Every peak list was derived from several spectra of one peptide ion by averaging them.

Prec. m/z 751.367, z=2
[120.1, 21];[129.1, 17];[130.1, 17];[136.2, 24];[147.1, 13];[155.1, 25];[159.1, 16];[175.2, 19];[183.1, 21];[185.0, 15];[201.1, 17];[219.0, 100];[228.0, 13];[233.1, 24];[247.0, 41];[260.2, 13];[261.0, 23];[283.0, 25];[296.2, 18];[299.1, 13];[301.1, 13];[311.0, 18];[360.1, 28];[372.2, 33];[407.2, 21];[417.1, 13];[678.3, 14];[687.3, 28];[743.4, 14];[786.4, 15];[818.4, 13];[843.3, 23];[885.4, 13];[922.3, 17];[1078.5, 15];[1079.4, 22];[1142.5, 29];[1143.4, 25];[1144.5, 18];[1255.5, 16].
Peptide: M(+15.99)VIGYDEGTIM(+15.99)IK (0.99)
Mods: oxidation on M1 and oxidation on M11; Share of listed intensity explained: 43%; Cleavages seen: 8 of 12; Order not fixed by the main ion series: M1-V2, D6-E7, G8-I10
Fragment ions:
147.1,y1
260.2,y2
407.2,y3
678.3,y6
922.3,y8
1142.5,y10
1255.5,y11
247.0,b2
360.1,b3
417.1,b4
130.1,y1-NH3
120.1,a1
219.0,a2
1143.4,y10 M+1

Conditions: The sample derives from Zea mays. Fragmentation method: HCD. Fragment m/z values are accurate only to about 0.5.